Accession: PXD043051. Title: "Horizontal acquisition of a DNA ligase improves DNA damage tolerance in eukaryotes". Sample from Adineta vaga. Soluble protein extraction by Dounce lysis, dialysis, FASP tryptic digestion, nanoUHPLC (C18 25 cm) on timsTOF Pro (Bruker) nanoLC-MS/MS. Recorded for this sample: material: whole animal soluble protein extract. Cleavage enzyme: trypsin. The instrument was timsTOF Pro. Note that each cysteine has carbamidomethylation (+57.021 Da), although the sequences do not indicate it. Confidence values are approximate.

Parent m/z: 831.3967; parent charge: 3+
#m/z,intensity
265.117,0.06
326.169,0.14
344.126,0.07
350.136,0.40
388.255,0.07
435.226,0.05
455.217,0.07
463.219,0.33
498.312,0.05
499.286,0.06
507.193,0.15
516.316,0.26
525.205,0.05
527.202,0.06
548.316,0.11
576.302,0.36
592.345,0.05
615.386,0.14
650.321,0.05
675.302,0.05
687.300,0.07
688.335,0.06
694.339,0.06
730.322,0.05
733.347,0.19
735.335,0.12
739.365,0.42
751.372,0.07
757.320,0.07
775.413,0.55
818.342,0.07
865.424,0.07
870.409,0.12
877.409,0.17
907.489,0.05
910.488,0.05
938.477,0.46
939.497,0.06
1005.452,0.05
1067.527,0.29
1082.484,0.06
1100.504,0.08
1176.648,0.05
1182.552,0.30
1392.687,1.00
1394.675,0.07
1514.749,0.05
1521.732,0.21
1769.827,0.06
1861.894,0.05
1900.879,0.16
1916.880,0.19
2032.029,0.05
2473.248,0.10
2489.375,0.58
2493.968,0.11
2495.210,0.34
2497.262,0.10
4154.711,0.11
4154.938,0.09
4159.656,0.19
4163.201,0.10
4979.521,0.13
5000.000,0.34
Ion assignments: y11 (1392.687); y6 (775.413); y7 (938.477); b6 (739.365); b3 (350.136); b5 (576.302); b4 (463.219); y9 (1182.552); y8 (1067.527); y4 (516.316); y12 (1521.732); y15 (1916.880); y14++ (877.409); y5 (615.386); b7 (870.409); b9 (1100.504); y3 (388.255); int. EPID (455.217); b9-H2O (1082.484); y4-NH3 (499.286); y11-NH3++ (688.335); int. YMTE (525.205); a4 (435.226)
Top hit: GYEIIYMTEPIDEYCVQQLK (very strong)
Mods: only the fixed ones; Theoretical neutral mass: 2491.1651 Da; Precursor mass error: +1.3 ppm; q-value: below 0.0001; Observed mass: 2491.168 Da; Residues whose order the peaks leave open: G1-E3, P10-I11, Q18-K20